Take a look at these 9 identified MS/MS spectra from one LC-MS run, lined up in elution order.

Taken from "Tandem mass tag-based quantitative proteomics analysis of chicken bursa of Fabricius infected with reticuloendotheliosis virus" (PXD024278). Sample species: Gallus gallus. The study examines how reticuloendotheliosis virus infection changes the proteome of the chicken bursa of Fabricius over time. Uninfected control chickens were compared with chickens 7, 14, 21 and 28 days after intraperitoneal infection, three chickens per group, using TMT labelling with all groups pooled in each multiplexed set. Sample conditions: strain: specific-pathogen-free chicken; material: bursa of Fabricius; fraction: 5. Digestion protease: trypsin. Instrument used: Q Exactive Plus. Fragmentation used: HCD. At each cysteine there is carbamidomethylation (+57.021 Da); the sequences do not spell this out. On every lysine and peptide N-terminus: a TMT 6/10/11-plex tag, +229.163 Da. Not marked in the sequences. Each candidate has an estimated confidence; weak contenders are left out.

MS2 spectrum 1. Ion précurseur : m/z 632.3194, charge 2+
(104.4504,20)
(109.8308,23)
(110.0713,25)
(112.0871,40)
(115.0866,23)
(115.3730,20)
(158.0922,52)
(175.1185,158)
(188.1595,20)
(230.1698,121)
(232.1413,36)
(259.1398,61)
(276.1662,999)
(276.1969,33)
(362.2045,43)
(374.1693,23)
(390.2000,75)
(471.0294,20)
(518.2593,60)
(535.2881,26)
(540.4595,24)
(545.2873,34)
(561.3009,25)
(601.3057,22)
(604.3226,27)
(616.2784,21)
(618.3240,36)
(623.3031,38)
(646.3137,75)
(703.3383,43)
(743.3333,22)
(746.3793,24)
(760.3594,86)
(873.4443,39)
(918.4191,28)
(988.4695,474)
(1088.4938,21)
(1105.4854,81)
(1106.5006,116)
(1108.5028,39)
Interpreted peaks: [(175.1185, "y1+ +R"), (276.1662, "y2+ +T"), (561.3009, "y5+ +GID"), (618.3240, "y6+ +G"), (746.3793, "y7+ +Q"), (390.2000, "b1+ +C"), (518.2593, "b2+ +Q"), (646.3137, "b3+ +Q"), (703.3383, "b4+ +G"), (760.3594, "b5+ +G"), (873.4443, "b6+ +I"), (988.4695, "b7+ +D"), (158.0922, "y1-NH3+"), (259.1398, "y2-NH3+"), (374.1693, "y3-NH3+"), (743.3333, "b5-NH3+"), (362.2045, "a1+"), (112.0871, "R-NH3 immonium"), (230.1698, "cleaved tag")]
Best candidate: CQQGGIDTR (firm, 99%)
PTMs: only the fixed ones | Formula: C47[13C]4H87N16[15N]O18S

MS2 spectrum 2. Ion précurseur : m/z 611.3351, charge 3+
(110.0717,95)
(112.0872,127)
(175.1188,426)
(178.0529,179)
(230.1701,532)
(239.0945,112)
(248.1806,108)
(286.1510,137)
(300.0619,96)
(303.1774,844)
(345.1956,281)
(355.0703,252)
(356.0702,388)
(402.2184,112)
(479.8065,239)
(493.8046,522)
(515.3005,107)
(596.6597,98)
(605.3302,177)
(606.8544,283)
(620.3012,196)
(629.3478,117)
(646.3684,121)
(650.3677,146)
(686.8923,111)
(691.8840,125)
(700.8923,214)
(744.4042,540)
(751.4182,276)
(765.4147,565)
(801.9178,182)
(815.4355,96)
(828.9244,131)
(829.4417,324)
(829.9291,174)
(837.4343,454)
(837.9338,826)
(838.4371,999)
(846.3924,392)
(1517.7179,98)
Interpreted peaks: [(175.1188, "y1+ +R"), (303.1774, "y2+ +Q"), (620.3012, "y5+ +STE"), (846.3924, "y7+ +PE"), (744.4042, "y11++"), (345.1956, "b1+ +D"), (402.2184, "b2+ +G"), (515.3005, "b3+ +L"), (629.3478, "b4+ +N"), (493.8046, "b5++ +K"), (606.8544, "b7++ +PE"), (650.3677, "b8++ +S"), (700.8923, "b9++ +T"), (765.4147, "b10++ +E"), (829.4417, "b11++ +Q"), (286.1510, "y2-NH3+"), (691.8840, "b9-H2O++"), (605.3302, "prec-H2O+++"), (112.0872, "R-NH3 immonium"), (230.1701, "cleaved tag")]
Best candidate: DGLNKPESTEQR (firm, 99%)
PTMs: only the fixed ones | Formula: C71[13C]8H132N20[15N]2O27

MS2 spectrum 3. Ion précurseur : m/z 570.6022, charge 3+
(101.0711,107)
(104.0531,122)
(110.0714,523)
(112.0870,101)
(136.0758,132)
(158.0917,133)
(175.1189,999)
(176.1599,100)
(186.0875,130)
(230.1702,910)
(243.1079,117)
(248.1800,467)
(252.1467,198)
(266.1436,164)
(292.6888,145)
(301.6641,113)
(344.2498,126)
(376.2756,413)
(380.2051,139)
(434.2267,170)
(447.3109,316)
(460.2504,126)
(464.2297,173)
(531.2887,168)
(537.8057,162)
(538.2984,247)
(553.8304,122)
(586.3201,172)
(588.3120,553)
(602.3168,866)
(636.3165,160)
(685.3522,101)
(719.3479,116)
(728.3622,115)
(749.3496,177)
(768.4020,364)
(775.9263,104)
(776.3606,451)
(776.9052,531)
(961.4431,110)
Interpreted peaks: [(175.1189, "y1+ +R"), (460.2504, "y4+ +GID"), (266.1436, "y5++ +A"), (588.3120, "y6+ +G"), (719.3479, "y7+ +M"), (776.3606, "y8+ +G"), (961.4431, "y10+ +GQ"), (434.2267, "b2+ +M(+15.99)G"), (602.3168, "b4+ +PA"), (749.3496, "b5+ +M(+15.99)"), (158.0917, "y1-NH3+"), (685.3522, "b5-CH4SO+"), (186.0875, "internal GAG"), (243.1079, "internal GQG"), (101.0711, "Q immonium"), (104.0531, "M immonium"), (112.0870, "R-NH3 immonium"), (230.1702, "cleaved tag")]
Best candidate: M(+15.99)GPAM(+15.99)GQGMGAGIDR (firm, 99%)
PTMs: oxidation on M1 and oxidation on M5 | Formula: C65[13C]4H117N20[15N]O23S3

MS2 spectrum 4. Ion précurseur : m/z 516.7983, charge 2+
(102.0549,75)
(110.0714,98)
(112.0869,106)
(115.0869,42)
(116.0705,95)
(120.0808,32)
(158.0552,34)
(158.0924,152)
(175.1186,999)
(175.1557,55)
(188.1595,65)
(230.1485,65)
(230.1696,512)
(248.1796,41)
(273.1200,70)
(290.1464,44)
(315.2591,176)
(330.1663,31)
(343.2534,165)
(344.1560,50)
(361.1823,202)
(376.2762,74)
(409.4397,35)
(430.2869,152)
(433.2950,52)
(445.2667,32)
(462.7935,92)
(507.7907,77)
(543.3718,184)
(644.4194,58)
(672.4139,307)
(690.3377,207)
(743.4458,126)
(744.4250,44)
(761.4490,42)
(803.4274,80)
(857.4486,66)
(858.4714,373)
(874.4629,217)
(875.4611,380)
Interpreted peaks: [(175.1186, "y1+ +R"), (290.1464, "y2+ +D"), (361.1823, "y3+ +A"), (690.3377, "y6+ +SLE"), (343.2534, "b1+ +I"), (430.2869, "b2+ +S"), (543.3718, "b3+ +L"), (672.4139, "b4+ +E"), (743.4458, "b5+ +A"), (858.4714, "b6+ +D"), (158.0924, "y1-NH3+"), (273.1200, "y2-NH3+"), (344.1560, "y3-NH3+"), (315.2591, "a1+"), (644.4194, "a4+"), (507.7907, "prec-H2O++"), (330.1663, "internal SLE"), (102.0549, "E immonium"), (112.0869, "R-NH3 immonium"), (230.1696, "cleaved tag")]
Best candidate: ISLEADR (firm, 98%)
PTMs: only the fixed ones | Formula: C41[13C]4H78N11[15N]O15

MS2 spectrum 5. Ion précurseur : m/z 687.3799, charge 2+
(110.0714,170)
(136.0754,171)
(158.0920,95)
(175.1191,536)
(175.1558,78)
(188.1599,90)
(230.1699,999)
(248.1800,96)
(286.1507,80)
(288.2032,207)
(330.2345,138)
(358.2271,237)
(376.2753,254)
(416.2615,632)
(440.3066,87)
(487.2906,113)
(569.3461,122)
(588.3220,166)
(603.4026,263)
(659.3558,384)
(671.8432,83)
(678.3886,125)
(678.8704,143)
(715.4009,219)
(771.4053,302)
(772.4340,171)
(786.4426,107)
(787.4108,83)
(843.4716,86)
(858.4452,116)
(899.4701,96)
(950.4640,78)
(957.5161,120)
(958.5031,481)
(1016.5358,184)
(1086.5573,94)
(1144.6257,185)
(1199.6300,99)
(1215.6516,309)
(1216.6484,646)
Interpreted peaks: [(175.1191, "y1+ +R"), (416.2615, "y3+ +LQ"), (715.4009, "y6+ +LAD"), (786.4426, "y7+ +A"), (1016.5358, "y9+ +TE"), (358.2271, "b1+ +Q"), (588.3220, "b3+ +TE"), (659.3558, "b4+ +A"), (772.4340, "b5+ +L"), (843.4716, "b6+ +A"), (958.5031, "b7+ +D"), (1199.6300, "b9+ +LQ"), (158.0920, "y1-NH3+"), (286.1507, "y2-NH3+"), (330.2345, "a1+"), (678.3886, "prec-H2O++"), (678.8704, "prec-NH3++"), (230.1699, "cleaved tag")]
Best candidate: QTEALADLQR (firm, 99%)
PTMs: only the fixed ones | Formula: C55[13C]4H101N16[15N]O20

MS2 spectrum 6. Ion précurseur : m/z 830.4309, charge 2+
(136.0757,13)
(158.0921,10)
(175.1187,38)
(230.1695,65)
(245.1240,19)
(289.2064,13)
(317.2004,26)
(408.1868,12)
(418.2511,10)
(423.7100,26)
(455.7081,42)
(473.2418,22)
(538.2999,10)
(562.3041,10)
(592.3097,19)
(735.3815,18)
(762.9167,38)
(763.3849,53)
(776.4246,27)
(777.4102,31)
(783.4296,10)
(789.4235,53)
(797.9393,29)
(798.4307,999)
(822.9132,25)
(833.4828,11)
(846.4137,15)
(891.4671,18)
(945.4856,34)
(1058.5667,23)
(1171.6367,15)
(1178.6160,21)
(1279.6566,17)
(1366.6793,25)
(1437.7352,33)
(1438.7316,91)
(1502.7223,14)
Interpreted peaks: [(175.1187, "y1+ +R"), (538.2999, "y4+ +LYS"), (317.2004, "b1+ +S"), (418.2511, "b2+ +T"), (562.3041, "b4+ +GS"), (763.3849, "b6+ +SN"), (158.0921, "y1-NH3+"), (245.1240, "y2-NH3+"), (408.1868, "y3-NH3+"), (1178.6160, "y11-CH4SO+"), (846.4137, "b7-CH4SO+"), (945.4856, "b8-CH4SO+"), (1058.5667, "b9-CH4SO+"), (289.2064, "a1+"), (735.3815, "a6+"), (798.4307, "prec-CH4SO++"), (136.0757, "Y immonium"), (230.1695, "cleaved tag")]
Best candidate: STGSSNM(+15.99)VLLYSR (good, 90%)
PTMs: oxidation on M7 | Formula: C67[13C]4H119N18[15N]O24S

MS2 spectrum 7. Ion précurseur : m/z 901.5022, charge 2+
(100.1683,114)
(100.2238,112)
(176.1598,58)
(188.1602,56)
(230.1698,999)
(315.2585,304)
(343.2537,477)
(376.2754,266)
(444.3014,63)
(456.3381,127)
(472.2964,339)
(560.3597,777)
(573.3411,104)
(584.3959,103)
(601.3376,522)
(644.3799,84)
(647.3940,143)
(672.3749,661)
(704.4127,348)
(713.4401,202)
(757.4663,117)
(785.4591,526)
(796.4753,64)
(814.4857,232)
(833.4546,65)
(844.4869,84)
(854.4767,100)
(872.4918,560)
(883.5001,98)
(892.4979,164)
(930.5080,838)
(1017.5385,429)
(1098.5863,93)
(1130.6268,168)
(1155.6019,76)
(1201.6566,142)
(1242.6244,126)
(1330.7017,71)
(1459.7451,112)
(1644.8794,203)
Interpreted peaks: [(376.2754, "y1+ +K"), (560.3597, "y3+ +PS"), (647.3940, "y4+ +S"), (704.4127, "y5+ +G"), (833.4546, "y6+ +E"), (930.5080, "y7+ +P"), (1017.5385, "y8+ +S"), (1130.6268, "y9+ +L"), (1201.6566, "y10+ +A"), (1330.7017, "y11+ +E"), (1459.7451, "y12+ +E"), (343.2537, "b1+ +I"), (472.2964, "b2+ +E"), (601.3376, "b3+ +E"), (672.3749, "b4+ +A"), (785.4591, "b5+ +L"), (872.4918, "b6+ +S"), (1098.5863, "b8+ +PE"), (1155.6019, "b9+ +G"), (854.4767, "b6-H2O+"), (315.2585, "a1+"), (444.3014, "a2+"), (573.3411, "a3+"), (644.3799, "a4+"), (757.4663, "a5+"), (892.4979, "prec-H2O++"), (230.1698, "cleaved tag")]
Best candidate: IEEALSPEGSPSK (firm, 99%)
PTMs: only the fixed ones | Formula: C73[13C]8H134N16[15N]2O27

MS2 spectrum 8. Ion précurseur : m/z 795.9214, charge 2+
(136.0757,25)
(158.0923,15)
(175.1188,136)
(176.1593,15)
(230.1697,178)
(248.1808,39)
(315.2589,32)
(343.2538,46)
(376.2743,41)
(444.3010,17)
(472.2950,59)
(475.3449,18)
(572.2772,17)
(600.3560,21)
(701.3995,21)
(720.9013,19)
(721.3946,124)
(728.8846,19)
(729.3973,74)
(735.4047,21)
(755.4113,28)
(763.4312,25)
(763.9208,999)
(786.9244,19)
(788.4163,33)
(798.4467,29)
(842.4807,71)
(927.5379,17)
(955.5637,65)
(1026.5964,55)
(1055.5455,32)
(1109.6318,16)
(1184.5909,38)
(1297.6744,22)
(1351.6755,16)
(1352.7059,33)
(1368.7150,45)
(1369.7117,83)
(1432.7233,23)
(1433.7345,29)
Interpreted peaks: [(175.1188, "y1+ +R"), (343.2538, "b1+ +L"), (472.2950, "b2+ +E"), (600.3560, "b3+ +Q"), (729.3973, "b4+ +E"), (842.4807, "b5+ +L"), (955.5637, "b6+ +L"), (1026.5964, "b7+ +A"), (158.0923, "y1-NH3+"), (572.2772, "y5-CH4SO+"), (798.4467, "y7-CH4SO+"), (1055.5455, "y9-CH4SO+"), (1184.5909, "y10-CH4SO+"), (1109.6318, "b8-CH4SO+"), (315.2589, "a1+"), (444.3010, "a2+"), (701.3995, "a4+"), (763.9208, "prec-CH4SO++"), (230.1697, "cleaved tag")]
Best candidate: LEQELLAM(+15.99)QDR (firm, 99%)
PTMs: oxidation on M8 | Formula: C64[13C]4H116N17[15N]O23S

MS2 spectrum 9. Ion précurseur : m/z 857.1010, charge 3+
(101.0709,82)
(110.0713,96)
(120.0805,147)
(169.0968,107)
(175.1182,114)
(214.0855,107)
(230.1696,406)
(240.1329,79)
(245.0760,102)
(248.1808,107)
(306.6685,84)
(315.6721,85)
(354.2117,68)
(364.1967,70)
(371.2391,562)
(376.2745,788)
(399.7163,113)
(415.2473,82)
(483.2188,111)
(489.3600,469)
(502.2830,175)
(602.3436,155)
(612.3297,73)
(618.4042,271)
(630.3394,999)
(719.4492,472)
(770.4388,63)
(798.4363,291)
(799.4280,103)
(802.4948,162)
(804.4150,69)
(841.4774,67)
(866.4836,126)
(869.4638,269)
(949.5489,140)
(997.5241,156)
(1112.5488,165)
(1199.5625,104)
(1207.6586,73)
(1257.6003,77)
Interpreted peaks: [(376.2745, "y1+ +K"), (489.3600, "y2+ +I"), (618.4042, "y3+ +E"), (719.4492, "y4+ +T"), (866.4836, "y5+ +M(+15.99)"), (1257.6003, "y8+ +DEF"), (415.2473, "b2+ +GQ"), (502.2830, "b3+ +S"), (630.3394, "b4+ +Q"), (798.4363, "b6+ +PA"), (869.4638, "b7+ +A"), (997.5241, "b8+ +Q"), (1112.5488, "b9+ +D"), (949.5489, "y6-CH4SO+"), (612.3297, "b4-H2O+"), (602.3436, "a4+"), (770.4388, "a6+"), (169.0968, "internal PA"), (240.1329, "internal PAA"), (245.0760, "internal DE"), (483.2188, "internal PAAQD"), (101.0709, "Q immonium"), (120.0805, "F immonium"), (230.1696, "cleaved tag")]
Best candidate: GQSQPAAQDSLDEFM(+15.99)TEIK (firm, 99%)
PTMs: oxidation on M15 | Formula: C104[13C]8H179N25[15N]2O39S